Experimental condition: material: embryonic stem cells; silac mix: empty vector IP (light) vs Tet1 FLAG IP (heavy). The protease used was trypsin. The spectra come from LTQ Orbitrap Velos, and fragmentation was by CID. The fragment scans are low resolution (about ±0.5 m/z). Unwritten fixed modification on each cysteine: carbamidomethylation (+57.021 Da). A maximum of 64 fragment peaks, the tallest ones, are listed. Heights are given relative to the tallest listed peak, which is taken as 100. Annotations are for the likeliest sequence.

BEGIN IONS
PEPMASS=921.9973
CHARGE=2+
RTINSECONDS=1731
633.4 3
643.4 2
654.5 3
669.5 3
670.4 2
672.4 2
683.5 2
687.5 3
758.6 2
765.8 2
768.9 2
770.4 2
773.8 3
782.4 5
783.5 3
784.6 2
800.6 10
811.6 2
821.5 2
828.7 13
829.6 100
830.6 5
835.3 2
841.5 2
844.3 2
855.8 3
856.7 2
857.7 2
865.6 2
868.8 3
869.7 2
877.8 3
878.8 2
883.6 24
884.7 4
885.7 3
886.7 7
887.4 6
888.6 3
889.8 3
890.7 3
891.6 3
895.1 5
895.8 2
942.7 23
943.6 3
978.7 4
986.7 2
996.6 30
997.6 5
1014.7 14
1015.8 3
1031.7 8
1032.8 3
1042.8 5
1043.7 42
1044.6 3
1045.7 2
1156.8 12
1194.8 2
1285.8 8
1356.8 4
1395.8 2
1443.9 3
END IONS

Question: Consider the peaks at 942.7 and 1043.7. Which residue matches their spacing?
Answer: The spacing of 101.0 matches threonine (T), whose residue mass is 101.0.

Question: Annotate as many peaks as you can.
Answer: y5 = 633.4 | y7 = 829.6 | y8 = 942.7 | y9 = 1043.7 | y10 = 1156.8 | y11 = 1285.8 | y12 = 1356.8 | y13 = 1443.9 | y16 2+ = 886.7 | b7 = 687.5 | b8 = 800.6 | b10 = 1014.7 | y7-H2O = 811.6 | b7-H2O = 669.5 | b8-H2O = 782.4 | b9-H2O = 883.6 | b10-H2O = 996.6 | a10 = 986.7 | y7 isotope = 830.6 | y8 isotope = 943.6 | b10 isotope = 1015.8 | y9 isotope = 1044.6

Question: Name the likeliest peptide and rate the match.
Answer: AVTQSAEITIPVTFEAR[Label:13C(6)15N(4)]
How sure: 99%

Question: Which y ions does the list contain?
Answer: y5, y7, y8, y9, y10, y11, y12, y13 and y16.